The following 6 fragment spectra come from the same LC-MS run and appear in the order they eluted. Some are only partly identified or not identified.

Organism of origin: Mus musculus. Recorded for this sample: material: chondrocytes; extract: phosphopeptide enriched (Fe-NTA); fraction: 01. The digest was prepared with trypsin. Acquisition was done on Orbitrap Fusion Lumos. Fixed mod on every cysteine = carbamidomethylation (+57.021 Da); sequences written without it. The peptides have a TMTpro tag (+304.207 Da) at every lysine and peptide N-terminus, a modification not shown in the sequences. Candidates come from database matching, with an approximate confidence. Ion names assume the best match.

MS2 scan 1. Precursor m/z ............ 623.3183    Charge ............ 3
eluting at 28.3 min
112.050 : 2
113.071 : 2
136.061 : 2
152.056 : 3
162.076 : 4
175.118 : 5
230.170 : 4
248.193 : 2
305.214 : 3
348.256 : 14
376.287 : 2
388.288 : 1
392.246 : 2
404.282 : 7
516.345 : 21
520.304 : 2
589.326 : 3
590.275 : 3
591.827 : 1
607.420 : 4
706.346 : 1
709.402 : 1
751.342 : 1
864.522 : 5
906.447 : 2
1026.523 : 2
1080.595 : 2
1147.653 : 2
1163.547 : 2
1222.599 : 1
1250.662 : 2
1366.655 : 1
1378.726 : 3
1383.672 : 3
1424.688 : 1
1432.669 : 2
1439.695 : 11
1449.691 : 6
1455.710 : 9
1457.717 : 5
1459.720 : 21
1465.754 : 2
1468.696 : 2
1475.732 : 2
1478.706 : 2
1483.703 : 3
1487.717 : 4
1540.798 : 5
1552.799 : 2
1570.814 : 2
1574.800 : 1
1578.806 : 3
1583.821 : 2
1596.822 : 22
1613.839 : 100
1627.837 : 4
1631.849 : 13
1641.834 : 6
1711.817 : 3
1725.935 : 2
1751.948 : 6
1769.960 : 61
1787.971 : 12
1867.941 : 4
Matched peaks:
* 175.118 = y_1
* 864.522 = y_4
* 607.420 = y_2
* 1867.941 = precursor
* 1378.726 = y_9-H3PO4
* 305.214 = intact tag
* 589.326 = b_3-H3PO4
* 1250.662 = y_8-H3PO4
* 906.447 = b_6-H3PO4
* 392.246 = b_1
* 1080.595 = y_6
* 520.304 = b_2
* 1163.547 = b_8-H3PO4
Putative IDs:
#1 SQS[+79.9663]TSEQEKR (prob. 65%)
#2 SQST[+79.9663]SEQEKR (prob. 25%)
#3 anything else (prob. 10%)
Taxon: Mus musculus | Precursor neutral mass: 1866.933 Da

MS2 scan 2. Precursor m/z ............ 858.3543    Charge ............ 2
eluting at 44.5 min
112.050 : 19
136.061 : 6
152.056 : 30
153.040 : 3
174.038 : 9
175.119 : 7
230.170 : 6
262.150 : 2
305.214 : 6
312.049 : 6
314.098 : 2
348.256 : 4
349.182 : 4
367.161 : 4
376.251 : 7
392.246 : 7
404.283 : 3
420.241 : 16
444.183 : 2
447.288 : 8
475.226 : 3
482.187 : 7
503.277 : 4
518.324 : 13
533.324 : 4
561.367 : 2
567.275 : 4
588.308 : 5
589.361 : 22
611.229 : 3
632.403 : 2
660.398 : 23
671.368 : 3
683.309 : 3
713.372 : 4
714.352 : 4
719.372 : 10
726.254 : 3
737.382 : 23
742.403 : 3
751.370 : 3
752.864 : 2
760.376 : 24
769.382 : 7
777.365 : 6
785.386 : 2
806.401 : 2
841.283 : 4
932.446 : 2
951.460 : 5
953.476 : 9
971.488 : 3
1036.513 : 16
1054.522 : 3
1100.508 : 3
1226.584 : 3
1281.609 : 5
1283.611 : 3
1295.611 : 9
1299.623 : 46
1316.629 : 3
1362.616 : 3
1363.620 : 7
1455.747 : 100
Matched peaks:
* 420.241 = b_1
* 175.119 = y_1
* 392.246 = a_1
* 305.214 = intact tag
* 588.308 = y_6-H3PO4
* 503.277 = b_2-CH4SO
* 349.182 = y_3
* 567.275 = b_2
* 742.403 = b_5-CH4SO
* 671.368 = b_4-CH4SO
* 475.226 = y_5-H3PO4
* 262.150 = y_2
* 932.446 = b_7-H3PO4
* 806.401 = b_5
Putative IDs:
#1 DM[+15.9949]PAAGS[+79.9663]LGS[+79.9663]SSR (prob. 85%)
#2 DM[+15.9949]PAAGS[+79.9663]LGSS[+79.9663]SR (prob. 5%)
Taxon: Mus musculus | Precursor neutral mass: 1714.694 Da

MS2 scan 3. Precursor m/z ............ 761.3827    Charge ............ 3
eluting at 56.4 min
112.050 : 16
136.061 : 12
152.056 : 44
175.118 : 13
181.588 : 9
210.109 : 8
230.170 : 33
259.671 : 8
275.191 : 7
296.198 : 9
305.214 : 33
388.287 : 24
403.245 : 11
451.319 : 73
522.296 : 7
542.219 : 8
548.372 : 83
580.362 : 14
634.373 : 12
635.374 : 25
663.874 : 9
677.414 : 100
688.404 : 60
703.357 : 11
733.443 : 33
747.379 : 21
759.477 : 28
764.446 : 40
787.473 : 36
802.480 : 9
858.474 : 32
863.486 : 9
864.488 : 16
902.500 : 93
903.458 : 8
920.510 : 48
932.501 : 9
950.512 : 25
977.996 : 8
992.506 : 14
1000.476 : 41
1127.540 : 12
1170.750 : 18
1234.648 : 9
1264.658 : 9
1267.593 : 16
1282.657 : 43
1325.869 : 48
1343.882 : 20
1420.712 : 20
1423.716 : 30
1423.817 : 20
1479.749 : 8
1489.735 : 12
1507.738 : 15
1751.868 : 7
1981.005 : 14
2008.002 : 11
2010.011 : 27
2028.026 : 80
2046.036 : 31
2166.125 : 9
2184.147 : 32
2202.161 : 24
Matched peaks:
* 677.414 = y_3
* 902.500 = b_6-H3PO4
* 451.319 = y_1
* 688.404 = b_4-H3PO4
* 1282.657 = y_9
* 1000.476 = b_6
* 764.446 = y_4
* 787.473 = b_5-H3PO4
* 305.214 = intact tag
* 950.512 = y_6
* 1420.712 = b_11-H3PO4
* 1507.738 = b_12-H3PO4
* 580.362 = y_2
* 1264.658 = y_9-H2O
* 1234.648 = b_9-H3PO4
* 932.501 = y_6-H2O
* 259.671 = b_2++
Putative IDs:
#1 GRTS[+79.9663]VDGFQGESPEK (prob. 75%)
#2 GRT[+79.9663]SVDGFQGESPEK (prob. 20%)
Taxon: Mus musculus | Precursor neutral mass: 2281.126 Da

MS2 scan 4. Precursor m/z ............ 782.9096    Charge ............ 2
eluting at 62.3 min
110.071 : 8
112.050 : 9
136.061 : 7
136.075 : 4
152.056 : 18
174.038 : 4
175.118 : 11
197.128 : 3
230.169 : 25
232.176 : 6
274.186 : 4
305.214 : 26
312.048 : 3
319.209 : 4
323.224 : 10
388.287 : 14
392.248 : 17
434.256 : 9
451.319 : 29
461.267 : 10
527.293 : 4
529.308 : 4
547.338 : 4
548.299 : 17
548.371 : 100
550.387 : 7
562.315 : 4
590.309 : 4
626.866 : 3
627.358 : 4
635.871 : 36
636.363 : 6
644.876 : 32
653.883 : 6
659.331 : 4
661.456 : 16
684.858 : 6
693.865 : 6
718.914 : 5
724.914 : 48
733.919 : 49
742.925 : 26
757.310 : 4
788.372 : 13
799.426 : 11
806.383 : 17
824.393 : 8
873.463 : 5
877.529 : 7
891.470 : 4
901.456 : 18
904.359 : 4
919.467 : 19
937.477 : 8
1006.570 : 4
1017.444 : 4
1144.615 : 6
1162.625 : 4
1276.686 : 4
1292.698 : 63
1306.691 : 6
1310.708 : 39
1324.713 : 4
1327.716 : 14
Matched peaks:
* 548.371 = y_2
* 733.919 = precursor-H3PO4++
* 451.319 = y_1
* 305.214 = intact tag
* 919.467 = b_6-H3PO4
* 806.383 = b_5-H3PO4
* 392.248 = b_1
* 661.456 = y_3
* 461.267 = b_2-H3PO4
* 877.529 = y_5
* 1017.444 = b_6
* 1006.570 = y_6
* 590.309 = b_3-H3PO4
* 757.310 = b_4-H2O
* 904.359 = b_5
Putative IDs:
#1 SS[+79.9663]ESELPK (prob. 95%)
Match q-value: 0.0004 | Taxon: Mus musculus | Precursor neutral mass: 1563.805 Da

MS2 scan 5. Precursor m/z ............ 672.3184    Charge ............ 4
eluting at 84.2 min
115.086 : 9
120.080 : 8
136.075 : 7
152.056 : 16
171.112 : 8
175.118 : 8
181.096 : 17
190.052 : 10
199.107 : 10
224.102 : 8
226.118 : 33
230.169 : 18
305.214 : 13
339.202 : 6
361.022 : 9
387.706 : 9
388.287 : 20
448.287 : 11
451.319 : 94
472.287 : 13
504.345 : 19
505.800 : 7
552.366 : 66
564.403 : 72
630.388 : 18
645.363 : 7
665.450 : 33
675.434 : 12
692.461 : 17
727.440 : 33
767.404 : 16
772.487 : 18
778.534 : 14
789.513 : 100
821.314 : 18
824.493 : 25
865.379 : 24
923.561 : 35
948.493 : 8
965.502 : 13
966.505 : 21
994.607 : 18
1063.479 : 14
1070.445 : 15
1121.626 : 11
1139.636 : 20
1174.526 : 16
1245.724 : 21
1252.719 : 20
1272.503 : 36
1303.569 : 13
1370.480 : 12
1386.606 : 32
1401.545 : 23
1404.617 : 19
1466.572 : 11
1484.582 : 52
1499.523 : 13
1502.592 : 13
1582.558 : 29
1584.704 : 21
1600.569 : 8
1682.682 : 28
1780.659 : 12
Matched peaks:
* 789.513 = y_4
* 451.319 = y_1
* 564.403 = y_2
* 1272.503 = b_8-H3PO4
* 1582.558 = b_10-H2O
* 1401.545 = b_9-H3PO4
* 772.487 = y_4-NH3
* 692.461 = y_3
* 1070.445 = b_6-H3PO4
* 1502.592 = b_10-H3PO4
* 1499.523 = b_9
* 305.214 = intact tag
* 1780.659 = b_12-H2O
* 1370.480 = b_8
* 675.434 = y_3-NH3
* 387.706 = b_4-H3PO4++
* 1600.569 = b_10
* 645.363 = b_3-H3PO4
* 339.202 = int. PQL
Putative IDs:
#1 RDS[+79.9663]ES[+79.9663]ESDETPTVPQLK (prob. 85%)
#2 RDS[+79.9663]ESES[+79.9663]DETPTVPQLK (prob. 10%)
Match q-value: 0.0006 | Taxon: Mus musculus | Precursor neutral mass: 2685.244 Da

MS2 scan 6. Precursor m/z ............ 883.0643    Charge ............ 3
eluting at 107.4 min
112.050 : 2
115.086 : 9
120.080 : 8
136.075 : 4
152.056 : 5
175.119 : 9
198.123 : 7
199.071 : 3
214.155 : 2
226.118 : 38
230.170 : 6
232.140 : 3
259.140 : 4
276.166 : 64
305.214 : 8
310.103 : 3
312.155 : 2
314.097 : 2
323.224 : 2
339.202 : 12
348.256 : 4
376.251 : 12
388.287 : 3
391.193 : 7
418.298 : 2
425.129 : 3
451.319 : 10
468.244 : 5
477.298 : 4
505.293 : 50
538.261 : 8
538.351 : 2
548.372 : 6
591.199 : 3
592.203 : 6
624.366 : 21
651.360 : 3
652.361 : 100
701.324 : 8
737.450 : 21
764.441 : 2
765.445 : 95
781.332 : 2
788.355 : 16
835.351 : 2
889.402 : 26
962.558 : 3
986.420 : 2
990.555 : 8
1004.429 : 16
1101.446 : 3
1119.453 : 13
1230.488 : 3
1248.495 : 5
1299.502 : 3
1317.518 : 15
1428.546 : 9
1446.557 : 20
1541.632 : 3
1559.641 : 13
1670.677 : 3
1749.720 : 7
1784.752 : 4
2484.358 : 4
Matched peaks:
* 652.361 = b_3
* 765.445 = b_4
* 276.166 = y_2
* 505.293 = b_2
* 226.118 = int. PQ
* 889.402 = y_7
* 624.366 = a_3
* 737.450 = a_4
* 1446.557 = y_12-H3PO4
* 1004.429 = y_8
* 788.355 = y_6
* 1317.518 = y_11-H3PO4
* 1119.453 = y_9
* 1559.641 = y_13-H3PO4
* 376.251 = b_1
* 339.202 = int. IPQ
* 175.119 = y_1
* 990.555 = b_6
* 120.080 = Imm-F
* 538.261 = y_4
* 701.324 = y_5
* 305.214 = intact tag
* 198.123 = int. PQ-CO
* 391.193 = y_3
* 1248.495 = y_10
* 468.244 = int. PQLE
* 477.298 = a_2
* 1784.752 = y_15-H3PO4
* 348.256 = a_1
* 136.075 = Imm-Y
* 259.140 = y_2-NH3
* 1101.446 = y_9-H2O
* 1230.488 = y_10-H2O
* 962.558 = a_6
* 986.420 = y_8-H2O
Putative IDs:
#1 AEFIPQLES[+79.9663]EDDTSYFDTR (prob. 99%)
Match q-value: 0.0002 | Precursor neutral mass: 2646.171 Da